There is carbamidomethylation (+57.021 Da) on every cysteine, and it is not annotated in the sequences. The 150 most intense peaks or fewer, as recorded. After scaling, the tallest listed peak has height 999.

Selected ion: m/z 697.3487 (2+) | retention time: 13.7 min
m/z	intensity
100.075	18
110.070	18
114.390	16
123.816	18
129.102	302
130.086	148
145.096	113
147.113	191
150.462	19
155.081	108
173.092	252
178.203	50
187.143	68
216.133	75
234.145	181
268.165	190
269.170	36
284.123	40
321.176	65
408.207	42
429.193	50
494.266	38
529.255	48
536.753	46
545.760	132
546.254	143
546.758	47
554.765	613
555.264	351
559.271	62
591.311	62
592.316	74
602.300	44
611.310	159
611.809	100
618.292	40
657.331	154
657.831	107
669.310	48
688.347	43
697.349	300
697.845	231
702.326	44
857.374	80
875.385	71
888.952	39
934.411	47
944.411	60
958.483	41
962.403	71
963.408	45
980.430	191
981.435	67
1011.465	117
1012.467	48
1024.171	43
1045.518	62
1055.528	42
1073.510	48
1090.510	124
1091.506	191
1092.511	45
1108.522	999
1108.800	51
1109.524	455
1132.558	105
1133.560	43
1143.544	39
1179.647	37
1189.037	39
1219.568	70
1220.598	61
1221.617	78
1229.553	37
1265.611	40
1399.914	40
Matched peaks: y11 = 1108.52, y11(2+) = 554.77, y11+i = 1109.52, y11(2+)+i = 555.26, y1-18 = 129.10, p(2+) = 697.35, b2 = 173.09, p(2+)+i = 697.85, y1 = 147.11, y11-17 = 1091.51, b3-18 = 268.17, y2 = 234.15, y12(2+) = 611.31, y1-17 = 130.09, y11-17(2+) = 546.25, y11-18(2+) = 545.76, y11-18 = 1090.51, y10 = 1011.47, a2 = 145.10, b2-18 = 155.08, y12(2+)+i = 611.81, y12 = 1221.62, y2-18 = 216.13, y3 = 321.18, y10+i = 1012.47, b11 = 1073.51, y7 = 669.31, y11-17(2+)+i = 546.76, y11-17+i = 1092.51, y12-18(2+) = 602.30, p-18(2+) = 688.35, y4 = 408.21, b11-18 = 1055.53, internal-PGE = 284.12, b12-17 = 1143.54, b13-18 = 1229.55, b3-18+i = 269.17
ID: ATLPGERSSSSSSK [secure, 99%]
Formula: C55H96N18O24 | Theoretical neutral mass: 1392.6845 Da | Error: -1.2 ppm | Matched intensity: 73% | Backbone bonds with an ion: 8 of 13 | Order taken from the database: A1-T2, G5-R7

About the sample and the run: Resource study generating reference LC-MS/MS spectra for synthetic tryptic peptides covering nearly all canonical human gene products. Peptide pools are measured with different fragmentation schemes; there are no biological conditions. Conditions of this sample: run type: standard. MS/MS fragmentation: HCD. Origin: chemical peptide synthesis.